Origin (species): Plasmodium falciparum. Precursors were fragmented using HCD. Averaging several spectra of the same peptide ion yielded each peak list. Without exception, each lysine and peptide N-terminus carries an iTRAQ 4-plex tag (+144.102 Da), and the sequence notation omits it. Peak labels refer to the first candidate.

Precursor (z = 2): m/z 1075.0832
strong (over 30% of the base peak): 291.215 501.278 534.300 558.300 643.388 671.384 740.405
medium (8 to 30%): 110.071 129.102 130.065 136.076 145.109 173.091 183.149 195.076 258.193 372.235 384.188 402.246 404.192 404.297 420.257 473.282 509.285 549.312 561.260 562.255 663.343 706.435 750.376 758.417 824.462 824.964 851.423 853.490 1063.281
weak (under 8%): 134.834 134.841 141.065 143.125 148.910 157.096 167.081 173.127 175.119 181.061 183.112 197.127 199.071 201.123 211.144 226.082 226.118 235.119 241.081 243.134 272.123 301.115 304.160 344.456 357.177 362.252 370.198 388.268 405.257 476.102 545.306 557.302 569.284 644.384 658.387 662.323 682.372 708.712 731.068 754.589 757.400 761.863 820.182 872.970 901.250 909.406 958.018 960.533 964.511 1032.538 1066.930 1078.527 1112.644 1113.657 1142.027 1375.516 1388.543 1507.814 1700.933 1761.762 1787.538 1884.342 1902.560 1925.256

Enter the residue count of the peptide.
Residues: 17.

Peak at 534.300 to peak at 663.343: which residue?
Delta = 129.043; match: glutamate (E) (residue mass 129.043).

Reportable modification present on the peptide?
The answer is no.

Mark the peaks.
291.215 (y1 +K), 420.257 (y2 +E), 534.300 (y3 +N), 663.343 (y4 +E), 750.376 (y5 +S), 851.423 (y6 +T), 964.511 (y7 +L), 258.193 (b1 +I), 372.235 (b2 +N), 501.278 (b3 +E), 558.300 (b4 +G), 671.384 (b5 +I), 758.417 (b6 +S), 402.246 (y2-18), 740.405 (b6-18), 853.490 (b7-18), 473.282 (a3), 643.388 (a5), 173.127 (internal IS-28), 183.112 (internal IS-18), 201.123 (internal IS), 301.115 (internal NEG), 145.109 (whole tag), 644.384 (a5 M+1)

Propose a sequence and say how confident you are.
#1 INEGISIINSLTSENEK (prob. 99%)